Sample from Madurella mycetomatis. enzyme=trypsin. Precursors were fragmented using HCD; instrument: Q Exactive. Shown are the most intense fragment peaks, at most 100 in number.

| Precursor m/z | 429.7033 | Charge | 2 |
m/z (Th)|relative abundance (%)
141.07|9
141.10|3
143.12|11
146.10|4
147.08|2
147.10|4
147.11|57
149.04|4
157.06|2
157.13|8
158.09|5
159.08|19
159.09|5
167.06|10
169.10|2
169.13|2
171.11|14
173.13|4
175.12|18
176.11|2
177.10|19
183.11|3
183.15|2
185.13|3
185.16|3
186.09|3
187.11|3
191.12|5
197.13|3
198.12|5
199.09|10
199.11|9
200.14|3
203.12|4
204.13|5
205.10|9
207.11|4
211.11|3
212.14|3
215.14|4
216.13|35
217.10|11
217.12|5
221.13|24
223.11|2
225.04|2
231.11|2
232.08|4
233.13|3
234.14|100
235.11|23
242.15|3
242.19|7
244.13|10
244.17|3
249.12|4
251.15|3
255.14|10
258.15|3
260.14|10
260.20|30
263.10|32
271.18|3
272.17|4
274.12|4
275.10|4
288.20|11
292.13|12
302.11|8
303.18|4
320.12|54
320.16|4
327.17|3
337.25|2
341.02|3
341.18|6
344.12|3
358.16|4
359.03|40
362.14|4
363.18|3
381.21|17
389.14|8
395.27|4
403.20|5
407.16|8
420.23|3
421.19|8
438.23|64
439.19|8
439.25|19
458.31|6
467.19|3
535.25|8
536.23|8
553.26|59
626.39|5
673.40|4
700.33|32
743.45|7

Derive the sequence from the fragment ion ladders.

The neutral mass calculated from the precursor m/z 429.7033 and charge 2+ is 857.392 Da.

The y series is read from the C-terminus and starts from water plus a proton (19.018):
y1 147.11: +128.09 = K
y2 234.14: +87.03 = S
y3 381.21: +147.07 = F
y4 438.23: +57.02 = G
y5 553.26: +115.03 = D
y6 700.33: +147.07 = F
Last y -> MH+ (whole peptide): 158.07 = perhaps A + S, or G + T (order unknown)

Partial sequence: [158.07]FDGFSK.

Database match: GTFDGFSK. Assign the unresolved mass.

- GT: calculated 158.069, observed 158.07
The whole peptide comes to 857.392 Da, against 857.392 measured.

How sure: 99%
Annotated peaks:
141.07 b(2)-H2O
147.11 y(1)
159.08 b(2)
177.10 GF-CO internal
205.10 GF internal
207.11 FS-CO internal
211.11 y(4)-NH3++
216.13 y(2)-H2O
217.10 FS-H2O internal
217.12 y(2)-NH3
221.13 TF-CO internal
231.11 TF-H2O internal
234.14 y(2)
235.11 FS internal
249.12 TF internal
263.10 FD internal
274.12 GFS-H2O internal
292.13 GFS internal
320.12 FDG internal
381.21 y(3)
407.16 DGFS internal
420.23 y(4)-H2O
421.19 prec-NH3++
438.23 y(4)
467.19 FDGF internal
535.25 y(5)-H2O
536.23 y(5)-NH3
553.26 y(5)
700.33 y(6)